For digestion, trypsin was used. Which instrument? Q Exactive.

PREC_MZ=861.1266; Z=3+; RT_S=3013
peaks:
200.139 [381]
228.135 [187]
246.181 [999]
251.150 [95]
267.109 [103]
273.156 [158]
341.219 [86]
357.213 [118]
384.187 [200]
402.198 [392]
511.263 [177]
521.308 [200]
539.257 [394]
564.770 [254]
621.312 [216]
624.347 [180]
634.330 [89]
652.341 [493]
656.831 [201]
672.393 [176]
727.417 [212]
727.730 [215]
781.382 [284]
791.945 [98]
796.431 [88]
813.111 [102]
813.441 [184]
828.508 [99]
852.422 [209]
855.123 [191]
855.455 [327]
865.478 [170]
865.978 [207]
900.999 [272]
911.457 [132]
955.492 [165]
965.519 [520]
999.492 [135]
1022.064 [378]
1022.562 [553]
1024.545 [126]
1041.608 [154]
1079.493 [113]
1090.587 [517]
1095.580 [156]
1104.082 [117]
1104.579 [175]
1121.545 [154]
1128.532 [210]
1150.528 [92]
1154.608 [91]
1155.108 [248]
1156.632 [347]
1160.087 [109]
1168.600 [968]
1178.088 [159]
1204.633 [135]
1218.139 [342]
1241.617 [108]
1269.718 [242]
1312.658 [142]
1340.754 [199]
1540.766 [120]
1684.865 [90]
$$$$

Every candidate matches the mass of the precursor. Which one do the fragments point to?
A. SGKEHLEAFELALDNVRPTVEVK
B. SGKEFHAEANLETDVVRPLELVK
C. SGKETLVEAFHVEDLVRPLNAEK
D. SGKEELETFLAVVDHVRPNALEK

Candidate A: SGKEHLEAFELALDNVRPTVEVK. Match counts for b and y ions: 33 for A, 7 for B, 6 for C and 6 for D.

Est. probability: 99%
Fragment matches: 246.181 -> y2 | 1168.600 -> b21²⁺ | 1022.562 -> y18²⁺ isotope | 965.519 -> y17²⁺ | 1090.587 -> y19²⁺ | 652.341 -> b6 | 539.257 -> b5 | 402.198 -> b4 | 1022.064 -> y18²⁺ | 1156.632 -> y10 | 1218.139 -> b22²⁺ | 855.455 -> precursor-NH3³⁺ | 781.382 -> b7 | 900.999 -> y16²⁺ | 564.770 -> b10²⁺ | 1155.108 -> y20²⁺ | 1269.718 -> y11 | 621.312 -> b11²⁺ | 727.417 -> y13²⁺ | 1128.532 -> b10 | 852.422 -> b8 | 865.978 -> y15²⁺ isotope | 656.831 -> b12²⁺ | 384.187 -> b4-H2O | 521.308 -> y9²⁺ | 1340.754 -> y12 | 855.123 -> precursor-H2O³⁺ | 813.441 -> y21³⁺ isotope | 624.347 -> a6 | 511.263 -> a5 | 672.393 -> y6 | 1104.579 -> b20²⁺ isotope | 865.478 -> y15²⁺ | 955.492 -> b17²⁺ | 273.156 -> b3 | 1041.608 -> y9 | 1312.658 -> b12 | 999.492 -> b9 | 1540.766 -> b14 | 357.213 -> y3-H2O | 1104.082 -> b20²⁺ | 1160.087 -> b21-NH3²⁺ | 1241.617 -> b11 | 267.109 -> internal-EH | 813.111 -> y21³⁺ | 791.945 -> y14²⁺ | 251.150 -> internal-HL | 634.330 -> b6-H2O